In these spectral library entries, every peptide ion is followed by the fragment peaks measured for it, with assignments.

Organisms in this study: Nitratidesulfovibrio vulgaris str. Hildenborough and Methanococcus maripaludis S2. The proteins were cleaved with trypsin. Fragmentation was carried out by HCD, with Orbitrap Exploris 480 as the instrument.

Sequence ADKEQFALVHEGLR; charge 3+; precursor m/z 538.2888
102.06(9.2) "imm E"
104.05(7.9)
110.07(35.7) "imm H"
120.08(20.3) "imm F"
129.10(66.6)
141.07(6.6)
157.13(6.7) "int(AL-CO)"
159.08(7.6) "a2"
175.12(23.7) "y1"
185.13(6.6) "int(AL)"
187.07(10.5) "b2"
187.11(11.5)
189.09(6.7)
215.14(16.8)
217.08(7.0)
226.12(14.5)
244.13(9.7) "int(DK)"
306.17(54.7) "y5++"
330.13(6.9)
345.23(25.7) "y3"
355.70(16.3) "y6++"
387.17(7.6)
423.71(7.0)
426.20(8.1) "b4-H2O"
444.21(12.8) "b4"
447.76(8.8) "y8++"
470.59(13.1)
474.27(47.0) "y4"
476.27(39.3) "y12+++"
483.77(6.7)
514.61(20.9) "y13+++"
518.29(10.4)
521.30(13.2) "y9++"
531.96(31.0)
532.29(34.3)
540.31(11.2)
572.27(8.9) "b5"
575.32(6.9)
576.32(16.3) "y10-H2O++"
576.82(18.8) "y10-NH3++"
585.32(11.2) "y10++"
604.83(7.7)
611.33(100.0) "y5"
617.36(9.9)
618.33(6.9)
632.33(8.0)
633.34(43.4)
640.84(14.5) "y11-H2O++"
646.36(14.3)
649.85(18.7) "y11++"
698.86(34.4)
710.40(50.9) "y6"
713.89(12.6) "y12++"
719.34(9.2) "b6"
742.42(8.3)
746.40(15.3)
790.38(19.8) "b7"
823.48(28.1) "y7"
833.42(18.8)
860.45(13.5)
894.52(20.8) "y8"
903.46(17.9) "b8"
1002.53(8.0) "b9"
1041.59(15.7) "y9"
Match probability: 0.99

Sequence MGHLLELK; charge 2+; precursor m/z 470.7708
102.06(6.2) "imm E"
104.05(31.7) "imm M"
110.07(32.2) "imm H"
129.10(40.2) "y1-H2O"
130.09(21.1) "y1-NH3"
136.08(8.0)
143.12(6.3)
147.11(36.3) "y1"
157.13(12.4)
171.15(42.3)
172.12(11.9)
175.12(14.2)
183.15(11.7)
185.13(17.3)
195.09(9.0)
199.14(49.4)
211.15(5.8)
217.14(48.3)
226.12(6.6)
243.14(5.0)
245.13(5.4)
251.15(8.1)
260.20(41.3) "y2"
308.17(7.2) "int(GHL)"
314.68(40.2)
326.13(34.5) "b3"
342.71(14.6)
356.22(7.5) "int(LLE)"
371.22(12.1)
371.72(6.3)
376.74(47.0) "y6++"
387.73(5.2)
389.24(6.1) "y3"
405.25(29.2) "y7++"
411.22(7.5) "a4"
439.21(17.2) "b4"
466.24(6.8)
474.27(12.8)
493.28(13.9) "int(HLLE)"
502.33(23.5) "y4"
531.29(9.2)
532.28(8.9)
538.30(6.6)
550.31(10.4)
552.30(15.0) "b5"
587.35(10.0)
606.36(5.8)
609.34(7.6)
615.41(35.3) "y5"
628.34(100.0)
653.35(9.1) "a6"
663.38(7.9)
676.38(5.0)
677.38(11.6)
678.38(5.9)
681.34(33.1) "b6"
684.41(26.2)
696.37(83.2)
741.43(44.3)
752.47(10.1) "y6"
755.44(9.1)
794.43(6.6)
809.48(35.6)
840.50(7.4)
Match probability: 0.99

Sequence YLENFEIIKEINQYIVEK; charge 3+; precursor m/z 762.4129
102.06(5.0) "imm E"
104.05(3.6)
120.08(13.2) "imm F"
129.10(26.2) "y1-H2O"
130.09(3.8) "y1-NH3"
136.08(100.0) "imm Y"
147.11(8.5) "y1"
173.13(3.5)
201.12(3.9)
215.14(4.8) "int(LE-CO)"
226.08(3.1) "int(EN-H2O)"
240.14(3.5)
243.14(3.9) "int(LE)"
244.09(5.1) "int(EN)"
249.16(87.5) "a2"
258.14(9.1) "y2-H2O"
262.12(3.7) "int(NF)"
276.16(11.6) "y2"
277.12(3.4) "int(FE)"
277.15(29.0) "b2"
357.18(3.3) "int(LEN)"
373.15(5.0) "int(ENF-H2O)"
375.23(16.5) "y3"
391.16(6.7) "int(ENF)"
406.20(3.9) "b3"
488.31(6.9) "y4"
504.25(5.4) "int(LENF)"
520.20(8.6)
584.78(3.1)
632.35(9.6) "y10++"
633.29(8.8)
651.38(5.9) "y5"
688.90(4.3) "y11++"
745.43(5.4) "y12++"
746.38(5.2)
776.40(4.1)
779.43(4.8) "y6"
809.96(10.7) "y13++"
883.49(11.4) "y14++"
889.48(4.2)
893.47(13.8) "y7"
901.46(3.5)
940.51(16.8) "y15++"
978.07(3.5)
987.53(3.6)
988.54(4.0) "y8-H2O"
996.03(6.8) "y16-H2O++"
996.53(12.9) "b16-H2O++"
1002.55(4.0)
1003.53(4.2)
1005.04(41.1) "y16++"
1006.55(13.5) "y8"
1061.59(12.5) "y17++"
1116.59(3.7)
1117.59(3.8) "y9-H2O"
1135.60(17.9) "y9"
1149.54(5.2)
1168.54(4.2)
1263.69(15.3) "y10"
1264.68(8.5)
1296.60(3.8)
1376.77(9.7) "y11"
1377.79(7.6)
1489.86(3.1) "y12"
Match probability: 0.99